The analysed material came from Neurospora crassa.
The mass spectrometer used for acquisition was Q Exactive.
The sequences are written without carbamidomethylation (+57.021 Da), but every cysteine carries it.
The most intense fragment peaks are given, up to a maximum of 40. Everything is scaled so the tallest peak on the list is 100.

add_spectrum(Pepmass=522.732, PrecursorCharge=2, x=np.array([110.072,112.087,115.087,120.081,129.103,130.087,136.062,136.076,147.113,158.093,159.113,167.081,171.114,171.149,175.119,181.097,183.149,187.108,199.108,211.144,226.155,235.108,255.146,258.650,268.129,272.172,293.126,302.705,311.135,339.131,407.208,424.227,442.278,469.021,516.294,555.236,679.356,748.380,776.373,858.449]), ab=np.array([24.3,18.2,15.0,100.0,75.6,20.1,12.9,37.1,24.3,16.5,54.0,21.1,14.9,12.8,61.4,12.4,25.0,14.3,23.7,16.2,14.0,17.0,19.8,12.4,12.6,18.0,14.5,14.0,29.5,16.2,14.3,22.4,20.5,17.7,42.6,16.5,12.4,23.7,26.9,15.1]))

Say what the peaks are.
immonium R-NH3 (112.09) | immonium F (120.08) | immonium Y (136.08) | y1-NH3 (158.09) | a2 (171.11) | y1 (175.12) | b2-H2O (181.10) | b2 (199.11) | y2-NH3 (255.15) | y4++ (258.65) | b3-H3PO4 (268.13) | y2 (272.17) | y4 (516.29) | y5 (679.36) | y6-H3PO4 (748.38)

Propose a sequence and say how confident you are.
TPS[Phospho]YPFPR
Certainty: 85%
Competing matches: T[Phospho]PSYPFPR (confidence 15%)
The fragments leave the site open.

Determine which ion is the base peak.
The ion observed at m/z 120.081 is immonium F. It represents the immonium ion of phenylalanine.

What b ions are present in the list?
b2.

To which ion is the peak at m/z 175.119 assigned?
m/z 175.119, ion y1, the last residue (R), charge 1+.